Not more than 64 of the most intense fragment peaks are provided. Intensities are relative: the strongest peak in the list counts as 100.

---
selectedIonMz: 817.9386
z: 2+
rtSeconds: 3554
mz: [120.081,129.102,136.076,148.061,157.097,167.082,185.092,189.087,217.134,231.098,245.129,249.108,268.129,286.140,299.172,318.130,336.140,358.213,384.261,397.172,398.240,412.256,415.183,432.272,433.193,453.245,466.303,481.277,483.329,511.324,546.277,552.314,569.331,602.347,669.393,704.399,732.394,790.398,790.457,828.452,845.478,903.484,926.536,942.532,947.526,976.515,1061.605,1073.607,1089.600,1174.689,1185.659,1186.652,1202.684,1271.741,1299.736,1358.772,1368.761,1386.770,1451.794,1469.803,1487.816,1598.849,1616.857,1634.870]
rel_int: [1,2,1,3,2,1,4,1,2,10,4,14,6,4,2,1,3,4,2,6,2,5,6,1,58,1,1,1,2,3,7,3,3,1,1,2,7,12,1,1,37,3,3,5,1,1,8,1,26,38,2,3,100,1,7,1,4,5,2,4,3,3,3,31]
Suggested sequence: RKFHYLPFLPSTE (prob. 0.99)
Modifications: none
Matched intensity: 90%
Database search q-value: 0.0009
Protein: HLA class II histocompatibility antigen, DR alpha chain (HLA-DRA, P01903)
Location: 171-183
Neutral mass: 1633.863 Da
Order not shown by the fragments: R1-F3
Peaks accounted for:
m/z 1202.684: b9
m/z 433.193: y4
m/z 1174.689: a9
m/z 845.478: b6
m/z 1634.870: p
m/z 1089.600: b8
m/z 249.108: y2
m/z 790.398: y7
m/z 231.098: y2-18
m/z 1061.605: a8
m/z 546.277: y5
m/z 732.394: b5
m/z 1299.736: b10
m/z 268.129: internal PST-18
m/z 415.183: y4-18
m/z 1386.770: b11
m/z 942.532: b7
m/z 245.129: internal PF
m/z 358.213: internal LPF
m/z 185.092: internal PS
m/z 1368.761: b11-18
m/z 286.140: internal PST
m/z 1469.803: b12-18
m/z 569.331: b4
m/z 336.140: y3
m/z 1487.816: b12
m/z 148.061: y1
m/z 903.484: y8
m/z 1185.659: b9-17
m/z 704.399: a5
m/z 217.134: internal PF-28
m/z 157.097: internal PS-28
m/z 828.452: b6-17
m/z 167.082: internal PS-18
m/z 136.076: imm(Y)
m/z 318.130: y3-18
m/z 1271.741: a10
m/z 120.081: imm(F)
m/z 1358.772: a11
m/z 189.087: internal ST
m/z 432.272: b3

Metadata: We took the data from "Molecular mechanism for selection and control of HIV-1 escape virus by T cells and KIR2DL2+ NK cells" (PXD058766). The study's record names Homo sapiens and Human immunodeficiency virus 1. The sample: strain: CD4.221-C*12:02; material: B lymphoblastoid cells; treatment: HIV-1 NL4-3 PolV472A infection; genotype: virus Pol V472A mutant; time: 3 days post infection; extract: HLA class I peptides (W6/32 immunoprecipitation); fraction: even fraction pool. Sample preparation did not include digestion with a protease. MS instrument: Q Exactive HF.